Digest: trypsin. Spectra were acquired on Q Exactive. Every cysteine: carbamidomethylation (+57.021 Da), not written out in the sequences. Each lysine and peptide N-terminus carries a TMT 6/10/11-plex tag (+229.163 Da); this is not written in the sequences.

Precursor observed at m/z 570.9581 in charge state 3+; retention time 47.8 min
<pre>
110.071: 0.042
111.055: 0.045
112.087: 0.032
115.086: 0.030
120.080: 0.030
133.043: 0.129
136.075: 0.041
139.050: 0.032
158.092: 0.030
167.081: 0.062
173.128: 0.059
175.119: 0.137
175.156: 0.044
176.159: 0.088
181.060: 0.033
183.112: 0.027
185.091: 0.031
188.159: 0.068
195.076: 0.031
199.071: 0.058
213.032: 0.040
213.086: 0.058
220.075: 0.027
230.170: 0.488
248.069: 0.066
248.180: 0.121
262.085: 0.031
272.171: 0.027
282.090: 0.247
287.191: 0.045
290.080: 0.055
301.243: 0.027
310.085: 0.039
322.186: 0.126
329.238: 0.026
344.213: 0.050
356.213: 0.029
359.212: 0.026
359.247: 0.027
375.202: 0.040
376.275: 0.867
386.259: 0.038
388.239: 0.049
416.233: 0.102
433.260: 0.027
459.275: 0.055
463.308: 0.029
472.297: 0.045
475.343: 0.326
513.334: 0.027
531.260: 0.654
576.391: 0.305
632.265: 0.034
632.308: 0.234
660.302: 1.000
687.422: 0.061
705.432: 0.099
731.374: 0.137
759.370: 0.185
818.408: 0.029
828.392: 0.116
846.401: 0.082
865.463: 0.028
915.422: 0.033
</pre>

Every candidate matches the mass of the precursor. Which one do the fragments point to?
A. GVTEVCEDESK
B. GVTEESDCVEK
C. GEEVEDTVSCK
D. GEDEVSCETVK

D - GEDEVSCETVK. b and y ion matches: 4 for A, 3 for B, 3 for C and 11 for D.

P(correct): 99%
What each peak is:
376.28 → y1
475.34 → y2
576.39 → y3
705.43 → y4
865.46 → y5
287.19 → b1
416.23 → b2
531.26 → b3
660.30 → b4
759.37 → b5
846.40 → b6
359.25 → y1-NH3
687.42 → y4-H2O
344.21 → y4-H2O^2
828.39 → b6-H2O
388.24 → a2
632.31 → a4
731.37 → a5
818.41 → a6
220.08 → int SC-CO
248.07 → int SC
262.09 → int CE-CO
290.08 → int CE
133.04 → C(cam) immonium
230.17 → cleaved tag